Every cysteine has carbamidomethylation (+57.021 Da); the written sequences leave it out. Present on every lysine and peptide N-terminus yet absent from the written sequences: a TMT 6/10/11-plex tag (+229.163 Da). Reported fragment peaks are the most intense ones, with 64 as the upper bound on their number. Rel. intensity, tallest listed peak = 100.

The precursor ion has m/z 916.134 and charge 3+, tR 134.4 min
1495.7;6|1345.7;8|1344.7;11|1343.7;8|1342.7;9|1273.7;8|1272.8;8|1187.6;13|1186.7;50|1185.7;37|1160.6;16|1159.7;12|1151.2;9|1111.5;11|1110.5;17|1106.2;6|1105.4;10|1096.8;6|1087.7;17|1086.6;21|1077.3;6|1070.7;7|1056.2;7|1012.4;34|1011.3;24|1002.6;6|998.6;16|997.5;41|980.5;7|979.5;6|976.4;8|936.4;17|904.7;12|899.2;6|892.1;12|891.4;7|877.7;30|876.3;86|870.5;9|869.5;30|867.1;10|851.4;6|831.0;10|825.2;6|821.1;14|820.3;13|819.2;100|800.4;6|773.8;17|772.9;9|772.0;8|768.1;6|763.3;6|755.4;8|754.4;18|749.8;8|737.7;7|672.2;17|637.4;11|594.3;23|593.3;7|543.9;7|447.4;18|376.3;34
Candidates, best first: {"AEEM[Oxidation]GLPIVSSNYLQDCFAK": 0.99}
Modified residues: oxidation on M4
Monoisotopic mass: 2745.3759 Da
Explained intensity: 53%
Organism: Paratrimastix pyriformis
Precursor neutral mass: 2745.380 Da
Order not shown by the fragments: A1-G5, P7-I8, S11-N12
Fragment ions: 376.3 y1, 447.4 y2, 754.4 y4, 755.4 y4+i, 763.3 b5, 819.2 b13(2+), 831.0 y12(2+), 851.4 y5-H2O, 869.5 y5, 870.5 y5+i, 876.3 b6, 936.4 y14(2+), 979.5 y6-H2O, 980.5 y6-NH3, 997.5 y6, 998.6 y6+i, 1077.3 b17(2+), 1086.6 b8, 1087.7 b8+i, 1110.5 y7, 1111.5 y7+i, 1185.7 b9, 1272.8 b10, 1273.7 y8

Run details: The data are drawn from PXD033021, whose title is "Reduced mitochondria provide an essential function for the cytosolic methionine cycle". Organism(s): Paratrimastix pyriformis. Sample conditions: material: cells; tmt channels: differential centrifugation subcellular fractions (LOPIT). Digestion of the proteins employed trypsin. MS2 spectra: CID, acquired on Orbitrap Fusion. MS2 resolution: low (0.5 m/z tolerance).